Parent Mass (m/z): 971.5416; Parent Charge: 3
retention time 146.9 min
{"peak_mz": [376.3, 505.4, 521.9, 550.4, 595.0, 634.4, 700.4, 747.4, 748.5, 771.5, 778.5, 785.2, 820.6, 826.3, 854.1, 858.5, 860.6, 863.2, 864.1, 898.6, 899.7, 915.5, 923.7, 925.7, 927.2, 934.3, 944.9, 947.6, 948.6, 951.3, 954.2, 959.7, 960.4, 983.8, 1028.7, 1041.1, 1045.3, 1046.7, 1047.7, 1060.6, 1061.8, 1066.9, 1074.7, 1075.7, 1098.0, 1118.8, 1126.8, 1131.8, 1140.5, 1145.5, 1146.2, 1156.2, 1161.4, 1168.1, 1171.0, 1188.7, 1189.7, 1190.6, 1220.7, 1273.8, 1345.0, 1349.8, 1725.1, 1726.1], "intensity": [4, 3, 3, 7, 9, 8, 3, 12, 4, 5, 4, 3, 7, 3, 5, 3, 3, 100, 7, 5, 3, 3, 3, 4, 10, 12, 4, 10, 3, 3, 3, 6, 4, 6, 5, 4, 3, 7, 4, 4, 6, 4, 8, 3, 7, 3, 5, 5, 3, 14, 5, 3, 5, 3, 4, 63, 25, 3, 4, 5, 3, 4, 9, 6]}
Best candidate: (tmt)-AVNSVASTTGAPPWANLVSILEEK(tmt), probability 0.99
Modifications: a TMT 6/10/11-plex tag on the N-terminus and a TMT 6/10/11-plex tag on K24; Protein: FH1/FH2 domain-containing protein 1 (FHOD1, Q9Y613); Position in protein: 243-266; Species: Homo sapiens; Residues the ladder does not order: A1-V5, P12-W14, N16-L17
Assigned peaks: 376.3 (y1) | 505.4 (y2) | 595.0 (b11 2+) | 634.4 (y3) | 700.4 (b5) | 747.4 (y4) | 748.5 (y4 isotope) | 771.5 (b6) | 785.2 (b14 2+) | 820.6 (b15 2+) | 858.5 (b7) | 860.6 (y5) | 863.2 (y13 2+) | 898.6 (y14 2+) | 927.2 (y15 2+) | 934.3 (b17 2+) | 947.6 (y6) | 948.6 (y6 isotope) | 959.7 (b8) | 983.8 (b18 2+) | 1046.7 (y7) | 1047.7 (y7 isotope) | 1060.6 (b9) | 1074.7 (b20-H2O 2+) | 1188.7 (b11) | 1189.7 (b11 isotope) | 1273.8 (y9) | 1345.0 (y10) | 1725.1 (y13) | 1726.1 (y13 isotope)

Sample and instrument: The sample under study is from Homo sapiens. The protease here was trypsin. Measured on Orbitrap Fusion (CID). MS2 resolution: low (0.5 m/z tolerance).